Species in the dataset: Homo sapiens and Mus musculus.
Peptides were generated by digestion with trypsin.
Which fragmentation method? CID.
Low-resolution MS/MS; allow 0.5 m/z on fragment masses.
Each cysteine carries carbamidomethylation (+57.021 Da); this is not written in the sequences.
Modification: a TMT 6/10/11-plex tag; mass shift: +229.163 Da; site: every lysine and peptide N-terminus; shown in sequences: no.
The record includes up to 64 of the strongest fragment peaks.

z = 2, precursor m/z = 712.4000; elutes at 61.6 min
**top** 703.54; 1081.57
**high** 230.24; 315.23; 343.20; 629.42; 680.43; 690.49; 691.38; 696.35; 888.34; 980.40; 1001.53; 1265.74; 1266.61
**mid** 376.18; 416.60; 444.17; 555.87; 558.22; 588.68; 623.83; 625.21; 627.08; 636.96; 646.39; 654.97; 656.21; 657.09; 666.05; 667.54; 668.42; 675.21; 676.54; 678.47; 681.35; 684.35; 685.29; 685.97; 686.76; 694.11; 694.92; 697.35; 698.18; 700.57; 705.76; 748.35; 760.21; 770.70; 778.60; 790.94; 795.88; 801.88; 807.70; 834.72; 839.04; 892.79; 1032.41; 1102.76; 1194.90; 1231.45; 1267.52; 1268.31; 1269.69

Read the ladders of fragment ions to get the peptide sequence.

Charge 2+ and m/z 712.4000 put the neutral mass of the precursor at 1422.785 Da.

b series (read from the N-terminus; start 1.007, a proton):
b1 343.20: +342.19 = L/I with the terminal +229.16
b2 444.17: +100.97 = T
b 558.22: +114.05 = possibly N, or G + G
b 629.42: +71.20 = A
b 760.21: +130.79 = M
b 888.34: +128.13 = Q
b 1001.53: +113.19 = L/I
b 1102.76: +101.23 = T
From the end of the b ladder to the whole peptide (MH+, less water): 303.02 = maybe F + R, or M(+15.99) + R; order not shown

Partial sequence: LT[114.05]AMQLT[303.02]. Mass does not tell L from I, so L stands for either.

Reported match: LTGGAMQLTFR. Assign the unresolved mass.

GG accounts for the 114.05 gap (calc. 114.043).
FR accounts for the 303.02 gap (calc. 303.170).
Total: 1422.786 Da calculated, 1422.785 Da from the precursor.

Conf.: very high
Fragment ions: [(315.23, "a1"), (343.20, "b1"), (444.17, "b2"), (558.22, "b4"), (629.42, "b5"), (703.54, "parent-H2O^2+"), (760.21, "b6"), (888.34, "b7"), (980.40, "y9"), (1001.53, "b8"), (1081.57, "y10"), (1102.76, "b9")]